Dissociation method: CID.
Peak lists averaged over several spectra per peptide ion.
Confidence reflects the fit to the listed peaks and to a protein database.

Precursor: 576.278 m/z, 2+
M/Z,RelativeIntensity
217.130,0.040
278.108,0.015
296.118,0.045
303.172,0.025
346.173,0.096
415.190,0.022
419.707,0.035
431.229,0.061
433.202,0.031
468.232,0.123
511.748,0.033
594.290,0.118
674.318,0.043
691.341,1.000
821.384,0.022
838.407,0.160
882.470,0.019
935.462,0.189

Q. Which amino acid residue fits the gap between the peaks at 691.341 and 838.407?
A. Gap of 147.066 observed, consistent with residue mass 147.068 for phenylalanine (F).

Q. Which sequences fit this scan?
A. ESPFPYQGAR
Confidence in the match: firm
Lower-ranked matches: none close

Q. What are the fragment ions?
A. 303.172 (y3); 431.229 (y4); 594.290 (y5); 691.341 (y6); 346.173 (y6++); 838.407 (y7); 419.707 (y7++); 935.462 (y8); 468.232 (y8++); 511.748 (y9++); 674.318 (y6-NH3); 821.384 (y7-NH3); 296.118 (b3-H2O)

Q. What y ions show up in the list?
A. y3, y4, y5, y6, y7, y8 and y9.